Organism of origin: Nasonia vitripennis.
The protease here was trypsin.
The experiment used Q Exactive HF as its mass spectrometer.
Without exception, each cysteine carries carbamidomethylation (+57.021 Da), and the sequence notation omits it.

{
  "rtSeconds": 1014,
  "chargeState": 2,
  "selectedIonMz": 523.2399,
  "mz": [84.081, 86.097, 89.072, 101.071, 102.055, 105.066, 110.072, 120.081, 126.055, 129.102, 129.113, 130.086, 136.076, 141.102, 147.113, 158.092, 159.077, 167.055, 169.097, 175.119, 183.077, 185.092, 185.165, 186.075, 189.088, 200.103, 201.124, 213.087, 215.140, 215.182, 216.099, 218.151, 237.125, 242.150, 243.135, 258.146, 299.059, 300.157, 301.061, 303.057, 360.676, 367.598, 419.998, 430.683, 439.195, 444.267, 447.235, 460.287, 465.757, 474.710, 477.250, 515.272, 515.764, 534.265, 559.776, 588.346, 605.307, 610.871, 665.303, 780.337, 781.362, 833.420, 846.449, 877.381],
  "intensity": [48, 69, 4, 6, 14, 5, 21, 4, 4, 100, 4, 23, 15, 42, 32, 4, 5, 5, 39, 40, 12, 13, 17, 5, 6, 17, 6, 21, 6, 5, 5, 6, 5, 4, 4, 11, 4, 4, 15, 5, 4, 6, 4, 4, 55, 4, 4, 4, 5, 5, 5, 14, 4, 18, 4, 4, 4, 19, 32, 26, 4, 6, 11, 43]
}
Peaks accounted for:
* 129.113 = immonium R
* 141.102 = a2+
* 158.092 = y1-NH3+
* 169.097 = b2+
* 175.119 = y1+
* 430.683 = y8-NH3++
* 439.195 = y8++
* 447.235 = y4+
* 474.710 = y9++
* 534.265 = y5+
* 665.303 = y6+
* 780.337 = y7+
* 877.381 = y8+
Candidate peptides:
1) PAPDMSANSR (99%)
PTMs: none
Formula: C41H68N14O16S
Error: -0.6 ppm
Share of listed intensity explained: 34%
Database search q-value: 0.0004
Protein: Importin subunit alpha (A0A7M7IPT5)
Location: 2-11
Protein's organism: Nasonia vitripennis
Order taken from the database: A7-S9